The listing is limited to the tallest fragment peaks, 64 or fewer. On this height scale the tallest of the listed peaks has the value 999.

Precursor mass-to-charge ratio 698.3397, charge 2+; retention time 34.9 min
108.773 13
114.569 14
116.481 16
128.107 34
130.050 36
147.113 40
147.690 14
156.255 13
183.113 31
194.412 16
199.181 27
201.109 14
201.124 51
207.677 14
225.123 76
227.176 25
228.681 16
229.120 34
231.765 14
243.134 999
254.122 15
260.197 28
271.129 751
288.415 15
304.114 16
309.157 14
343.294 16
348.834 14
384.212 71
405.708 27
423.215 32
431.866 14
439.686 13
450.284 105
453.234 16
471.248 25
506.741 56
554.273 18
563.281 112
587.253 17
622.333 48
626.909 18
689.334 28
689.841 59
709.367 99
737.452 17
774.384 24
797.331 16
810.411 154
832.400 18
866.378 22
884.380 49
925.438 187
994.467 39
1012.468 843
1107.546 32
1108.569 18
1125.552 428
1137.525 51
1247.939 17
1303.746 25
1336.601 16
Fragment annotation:
| m/z | ion |
|---|---|
| 147.113 | y1 +K |
| 450.284 | y3 +FR |
| 622.333 | y5 +GD |
| 709.367 | y6 +S |
| 810.411 | y7 +T |
| 405.708 | y7++ |
| 925.438 | y8 +D |
| 1012.468 | y9 +S |
| 506.741 | y9++ |
| 1125.552 | y10 +I |
| 563.281 | y10++ |
| 271.129 | b2 +[+42.0106]-DI |
| 384.212 | b3 +I |
| 471.248 | b4 +S |
| 994.467 | y9-H2O |
| 1107.546 | y10-H2O |
| 554.273 | y10-H2O++ |
| 453.234 | b4-H2O |
| 130.050 | a1 |
| 243.134 | a2 |
| 689.334 | prec-H2O++ |
| 183.113 | internal IS-H2O |
| 199.181 | internal II-CO |
| 201.124 | internal IS |
| 227.176 | internal II |
| 304.114 | internal SDT |
Ranking: {"[+42.0106]-DIISDTSGDFRK": 0.99}
Chemical formula: C59H94N16O23 | Error: -2.1 ppm | Explained intensity: 84% | Bonds covered: 8 of 11 | Residues whose order the peaks leave open: D1-I2, G8-D9, F10-R11

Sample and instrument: Organism: Homo sapiens. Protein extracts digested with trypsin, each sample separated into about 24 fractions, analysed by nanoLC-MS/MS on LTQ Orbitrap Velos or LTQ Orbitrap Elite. Protease used: trypsin. Which fragmentation method? HCD.